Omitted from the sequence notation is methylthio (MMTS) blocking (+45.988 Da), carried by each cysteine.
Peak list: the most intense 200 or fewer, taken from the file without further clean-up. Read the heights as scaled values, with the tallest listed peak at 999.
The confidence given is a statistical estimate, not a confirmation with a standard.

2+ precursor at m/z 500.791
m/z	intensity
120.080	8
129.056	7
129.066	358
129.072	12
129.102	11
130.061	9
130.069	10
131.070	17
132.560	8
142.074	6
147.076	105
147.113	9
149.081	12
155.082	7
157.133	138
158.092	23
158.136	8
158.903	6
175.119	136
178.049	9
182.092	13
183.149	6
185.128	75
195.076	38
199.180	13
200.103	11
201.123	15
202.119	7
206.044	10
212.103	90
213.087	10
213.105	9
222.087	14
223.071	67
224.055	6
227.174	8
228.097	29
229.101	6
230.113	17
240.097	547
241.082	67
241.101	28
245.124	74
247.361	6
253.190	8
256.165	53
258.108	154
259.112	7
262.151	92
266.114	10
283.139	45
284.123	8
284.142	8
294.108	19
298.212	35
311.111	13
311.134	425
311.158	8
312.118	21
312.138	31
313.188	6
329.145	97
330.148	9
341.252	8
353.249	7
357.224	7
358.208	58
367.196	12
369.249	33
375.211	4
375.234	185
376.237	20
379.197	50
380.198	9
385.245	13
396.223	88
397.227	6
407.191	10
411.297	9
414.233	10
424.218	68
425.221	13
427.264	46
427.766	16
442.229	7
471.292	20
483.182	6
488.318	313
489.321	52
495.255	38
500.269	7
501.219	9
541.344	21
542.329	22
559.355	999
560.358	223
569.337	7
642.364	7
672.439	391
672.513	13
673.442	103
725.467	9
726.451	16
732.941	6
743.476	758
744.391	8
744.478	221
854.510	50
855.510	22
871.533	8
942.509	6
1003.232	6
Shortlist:
1) EQAIALLSR (99%)
Matched intensity: 82% | Source protein: MalT-like TPR region domain-containing protein (MARPO_0056s0120, A0A2R6WUZ1) | Residues: 199-207 | Organism: Marchantia polymorpha
Fragment ions: 157.133: int AI-CO, 158.092: y1-NH3, 158.136: int AI-CO 13C, 175.119: y1, 185.128: int AI, 199.180: int LL-CO, 200.103: int QA, 201.123: int LS, 227.174: int LL, 230.113: a2, 240.097: b2-H2O, 241.082: b2-NH3, 241.101: b2-H2O 13C, 245.124: y2-NH3, 256.165: int AIA, 258.108: b2, 259.112: b2 13C, 262.151: y2, 298.212: int IAL, 311.134: b3-H2O, 312.118: b3-NH3, 312.138: b3-H2O 13C, 313.188: int QAI, 329.145: b3, 330.148: b3 13C, 357.224: y3-H2O, 358.208: y3-NH3, 369.249: int AIAL, 375.234: y3, 376.237: y3 13C, 385.245: int ALLS, 411.297: int IALL, 414.233: a4, 424.218: b4-H2O, 425.221: b4-H2O 13C, 427.264: y8-H2O²⁺, 427.766: y8-H2O²⁺ 13C, 442.229: b4, 471.292: y4-NH3, 488.318: y4, 489.321: y4 13C, 495.255: b5-H2O, 541.344: y5-H2O, 542.329: y5-NH3, 559.355: y5, 560.358: y5 13C, 672.439: y6, 673.442: y6 13C, 725.467: y7-H2O, 726.451: y7-NH3, 743.476: y7, 744.478: y7 13C, 854.510: y8-NH3, 855.510: y8-NH3 13C, 871.533: y8

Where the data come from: The biological material was derived from Marchantia polymorpha. Digestion: trypsin. Fragmentation: HCD; instrument: Orbitrap Exploris 480.